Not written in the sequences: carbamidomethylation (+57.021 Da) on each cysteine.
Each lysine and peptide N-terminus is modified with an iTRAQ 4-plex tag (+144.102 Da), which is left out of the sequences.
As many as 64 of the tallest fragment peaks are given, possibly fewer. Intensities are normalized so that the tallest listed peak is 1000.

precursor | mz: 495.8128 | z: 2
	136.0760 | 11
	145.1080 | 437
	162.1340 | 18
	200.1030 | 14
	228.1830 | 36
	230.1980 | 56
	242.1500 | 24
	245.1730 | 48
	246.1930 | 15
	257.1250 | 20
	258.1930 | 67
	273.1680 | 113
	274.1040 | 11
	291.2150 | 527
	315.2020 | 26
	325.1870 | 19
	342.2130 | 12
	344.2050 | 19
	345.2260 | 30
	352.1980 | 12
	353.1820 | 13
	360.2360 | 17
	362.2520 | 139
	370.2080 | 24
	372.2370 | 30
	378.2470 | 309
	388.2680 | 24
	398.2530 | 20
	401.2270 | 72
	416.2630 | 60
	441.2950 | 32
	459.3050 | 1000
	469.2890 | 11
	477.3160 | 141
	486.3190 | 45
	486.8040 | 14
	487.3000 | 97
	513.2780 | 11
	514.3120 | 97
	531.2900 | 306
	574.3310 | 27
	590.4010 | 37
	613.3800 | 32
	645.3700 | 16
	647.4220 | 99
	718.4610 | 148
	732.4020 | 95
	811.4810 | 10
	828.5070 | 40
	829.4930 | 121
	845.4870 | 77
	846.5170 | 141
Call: QAGLVSK
Certainty: 99%
Formula: C38[13C]6H79N11[15N]2O12; Precursor error: -0.3 ppm; Intensity explained: 68%; Backbone bonds with an ion: 6 of 6; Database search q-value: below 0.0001; Source protein: Enoyl-CoA hydratase, mitochondrial (Echs1, Q8BH95); Taxon: Mus musculus; Stretches of unproven order: none
Peaks accounted for:
	136.0760 | 11 "n/a"
	145.1080 | 437 "cleaved tag"
	162.1340 | 18 "n/a"
	200.1030 | 14 "n/a"
	228.1830 | 36 "n/a"
	230.1980 | 56 "n/a"
	242.1500 | 24 "AGL internal"
	245.1730 | 48 "a1"
	246.1930 | 15 "n/a"
	257.1250 | 20 "n/a"
	258.1930 | 67 "n/a"
	273.1680 | 113 "b1"
	274.1040 | 11 "n/a"
	291.2150 | 527 "y1"
	315.2020 | 26 "n/a"
	325.1870 | 19 "n/a"
	342.2130 | 12 "n/a"
	344.2050 | 19 "b2"
	345.2260 | 30 "n/a"
	352.1980 | 12 "n/a"
	353.1820 | 13 "n/a"
	360.2360 | 17 "y2-H2O"
	362.2520 | 139 "n/a"
	370.2080 | 24 "n/a"
	372.2370 | 30 "n/a"
	378.2470 | 309 "y2"
	388.2680 | 24 "n/a"
	398.2530 | 20 "n/a"
	401.2270 | 72 "b3"
	416.2630 | 60 "n/a"
	441.2950 | 32 "n/a"
	459.3050 | 1000 "y3-H2O"
	469.2890 | 11 "n/a"
	477.3160 | 141 "y3"
	486.3190 | 45 "a4"
	486.8040 | 14 "prec-H2O^2"
	487.3000 | 97 "prec-NH3^2"
	513.2780 | 11 "n/a"
	514.3120 | 97 "b4"
	531.2900 | 306 "n/a"
	574.3310 | 27 "n/a"
	590.4010 | 37 "y4"
	613.3800 | 32 "b5"
	645.3700 | 16 "n/a"
	647.4220 | 99 "y5"
	718.4610 | 148 "y6"
	732.4020 | 95 "n/a"
	811.4810 | 10 "n/a"
	828.5070 | 40 "n/a"
	829.4930 | 121 "n/a"
	845.4870 | 77 "n/a"
	846.5170 | 141 "n/a"

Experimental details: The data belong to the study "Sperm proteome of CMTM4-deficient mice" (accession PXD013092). Sampled organism(s): Mus musculus. Digestion enzyme: trypsin. Acquisition was done on Q Exactive.